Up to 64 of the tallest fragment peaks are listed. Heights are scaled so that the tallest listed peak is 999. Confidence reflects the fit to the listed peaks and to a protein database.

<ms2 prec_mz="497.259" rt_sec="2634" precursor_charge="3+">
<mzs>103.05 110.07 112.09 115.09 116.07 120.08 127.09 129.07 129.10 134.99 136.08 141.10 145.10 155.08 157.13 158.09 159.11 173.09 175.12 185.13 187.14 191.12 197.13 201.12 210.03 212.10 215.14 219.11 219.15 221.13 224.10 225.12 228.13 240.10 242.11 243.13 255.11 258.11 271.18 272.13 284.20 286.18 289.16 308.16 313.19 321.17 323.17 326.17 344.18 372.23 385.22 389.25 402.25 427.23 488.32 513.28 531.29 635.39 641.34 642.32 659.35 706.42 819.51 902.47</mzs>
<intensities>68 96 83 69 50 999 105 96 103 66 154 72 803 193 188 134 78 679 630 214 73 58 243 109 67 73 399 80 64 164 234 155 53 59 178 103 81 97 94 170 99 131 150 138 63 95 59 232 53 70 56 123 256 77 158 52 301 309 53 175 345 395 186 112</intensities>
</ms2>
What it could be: {"ELTFPGSVQEINR": 0.99}
Calculated monoisotopic mass: 1488.7573 Da
Explained intensity: 49%
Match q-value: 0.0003
Measured neutral mass: 1488.755 Da
Order taken from the database: E1-L2, F4-P5, G6-V8
Fragment ions: 120.08 is immonium F, 175.12 is y1+, 215.14 is a2+, 659.35 is y5+, 531.29 is y4+, 402.25 is y3+, 224.10 is int(PGS-H2O), 326.17 is b3-H2O+, 155.08 is int(PG), 242.11 is int(PGS), 642.32 is y5-NH3+, 272.13 is y2-NH3+, 225.12 is b2-H2O+, 289.16 is y2+, 158.09 is y1-NH3+, 902.47 is y8+, 127.09 is int(PG-CO), 243.13 is b2+, 258.11 is int(QE), 321.17 is y5-H2O++, 112.09 is immonium R-NH3, 240.10 is int(QE-H2O), 385.22 is y3-NH3+, 228.13 is int(VQ), 641.34 is y5-H2O+, 344.18 is b3+, 513.28 is y4-H2O+
Another precursor seems to contribute: TALAFVTLR, 2+, precursor 496.30. Ions: 173.09 is b2+, 286.18 is b3+, 389.25 is y3+, 488.32 is y4+, 635.39 is y5+, 706.42 is y6+, 819.51 is y7+

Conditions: Proteolytic enzyme: trypsin. Precursors were fragmented using HCD.